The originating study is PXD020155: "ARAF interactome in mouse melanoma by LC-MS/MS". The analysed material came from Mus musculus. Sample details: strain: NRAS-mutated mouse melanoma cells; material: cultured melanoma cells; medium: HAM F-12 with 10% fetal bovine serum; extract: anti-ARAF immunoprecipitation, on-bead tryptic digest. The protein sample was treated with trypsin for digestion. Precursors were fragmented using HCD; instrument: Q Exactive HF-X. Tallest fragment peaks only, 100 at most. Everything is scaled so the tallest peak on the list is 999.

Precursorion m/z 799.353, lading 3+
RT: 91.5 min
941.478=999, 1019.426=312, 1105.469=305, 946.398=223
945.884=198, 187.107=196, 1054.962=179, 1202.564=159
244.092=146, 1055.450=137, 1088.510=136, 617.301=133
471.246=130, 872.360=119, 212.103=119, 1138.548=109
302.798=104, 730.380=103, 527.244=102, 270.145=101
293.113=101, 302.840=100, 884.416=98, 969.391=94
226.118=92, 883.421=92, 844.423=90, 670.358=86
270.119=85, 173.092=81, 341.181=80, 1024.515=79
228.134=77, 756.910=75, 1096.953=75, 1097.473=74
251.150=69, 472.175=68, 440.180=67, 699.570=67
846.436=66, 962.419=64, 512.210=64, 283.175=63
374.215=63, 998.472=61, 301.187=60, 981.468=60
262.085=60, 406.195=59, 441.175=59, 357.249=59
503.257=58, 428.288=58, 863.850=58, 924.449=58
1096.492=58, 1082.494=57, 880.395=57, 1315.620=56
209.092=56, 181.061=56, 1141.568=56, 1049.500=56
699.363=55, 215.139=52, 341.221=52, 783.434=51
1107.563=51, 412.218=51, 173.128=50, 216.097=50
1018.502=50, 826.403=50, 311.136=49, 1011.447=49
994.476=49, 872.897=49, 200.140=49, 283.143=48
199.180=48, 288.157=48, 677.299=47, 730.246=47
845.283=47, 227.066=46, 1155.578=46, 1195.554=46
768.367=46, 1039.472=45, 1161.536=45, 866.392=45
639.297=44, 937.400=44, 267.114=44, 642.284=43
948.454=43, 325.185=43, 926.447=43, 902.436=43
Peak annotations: 270.12 is y(2) +HN, 472.18 is y(4) +SD, 845.28 is y(7) +DEE, 872.36 is y(14)^2+, 945.88 is y(15)^2+ +F, 1019.43 is y(16)^2+ +F, 1105.47 is y(18)^2+ +TA, 187.11 is b(2) +SV, 288.16 is b(3) +T, 863.85 is y(14)-17^2+, 1096.95 is y(18)-17^2+, 270.15 is b(3)-18, 341.18 is b(4)-18, 1049.50 is b(9)-17, 1055.45 is b(18)-17^2+
Rank 1: SVTAFFNWLREAEDEESDHN, probability 90%
Mods: none
Elemental formula: C104H146N28O38
Calculated mass: 2395.0353 Da
From protein: Eukaryotic translation initiation factor 4 gamma 1 (Eif4g1, Q6NZJ6)
Residues: 1581-1600
Species: Mus musculus
Order taken from the database: S1-V2, N7-E13, D14-E16, S17-D18, H19-N20